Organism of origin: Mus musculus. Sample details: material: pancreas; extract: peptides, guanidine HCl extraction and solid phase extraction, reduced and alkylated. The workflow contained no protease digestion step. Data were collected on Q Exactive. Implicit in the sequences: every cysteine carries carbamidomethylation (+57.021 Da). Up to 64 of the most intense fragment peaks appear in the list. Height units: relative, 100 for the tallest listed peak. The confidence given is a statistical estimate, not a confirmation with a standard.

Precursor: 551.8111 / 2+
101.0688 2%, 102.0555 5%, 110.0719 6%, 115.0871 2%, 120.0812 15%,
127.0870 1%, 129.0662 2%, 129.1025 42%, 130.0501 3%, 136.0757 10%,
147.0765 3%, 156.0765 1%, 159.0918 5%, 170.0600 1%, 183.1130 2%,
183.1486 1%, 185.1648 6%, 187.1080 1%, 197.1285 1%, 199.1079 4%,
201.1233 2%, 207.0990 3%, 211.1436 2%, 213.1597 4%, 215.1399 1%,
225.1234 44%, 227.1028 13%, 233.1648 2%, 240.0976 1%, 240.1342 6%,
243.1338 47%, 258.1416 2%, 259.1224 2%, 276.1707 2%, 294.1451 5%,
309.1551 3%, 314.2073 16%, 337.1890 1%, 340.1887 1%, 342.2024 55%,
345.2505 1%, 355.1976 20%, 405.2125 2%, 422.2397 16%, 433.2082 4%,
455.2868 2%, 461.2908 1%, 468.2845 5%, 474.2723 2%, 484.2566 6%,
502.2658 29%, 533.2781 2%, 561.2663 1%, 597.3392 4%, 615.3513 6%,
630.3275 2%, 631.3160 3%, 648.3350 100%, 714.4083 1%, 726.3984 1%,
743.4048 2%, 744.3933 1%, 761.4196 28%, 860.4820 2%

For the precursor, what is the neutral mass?
(m/z − 1.00728) × 2 = 1101.608 Da.

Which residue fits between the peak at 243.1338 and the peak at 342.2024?
A gap of 99.0686 fits valine (V), residue mass 99.0684.

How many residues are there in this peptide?
Number of residues: 9.

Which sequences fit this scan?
{"[+42.0106]-SLVIPEKFQ": "99%"}

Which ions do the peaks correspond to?
102.0555 a1; 120.0812 immonium F; 129.0662 y1-H2O; 130.0501 b1; 147.0765 y1; 183.1486 internal IP-CO; 185.1648 internal LV-CO; 199.1079 internal PE-CO; 211.1436 internal IP; 213.1597 internal LV; 215.1399 a2; 225.1234 b2-H2O; 227.1028 internal PE; 243.1338 b2; 276.1707 internal KF; 294.1451 y2; 314.2073 a3; 337.1890 internal PEK-H2O; 340.1887 internal IPE; 342.2024 b3; 355.1976 internal PEK; 405.2125 y3-NH3; 422.2397 y3; 455.2868 b4; 468.2845 internal IPEK; 502.2658 internal PEKF; 630.3275 y5-H2O; 648.3350 y5; 743.4048 y6-H2O; 744.3933 y6-NH3; 761.4196 y6; 860.4820 y7

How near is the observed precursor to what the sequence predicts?
Theoretical m/z 551.8108; mass error +0.6 ppm.

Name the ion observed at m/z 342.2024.
Ion: b3. m/z: 342.2024. Corresponds to the first 3 residues (SLV), charge 1+.

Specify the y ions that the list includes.
y1, y2, y3, y5, y6 and y7.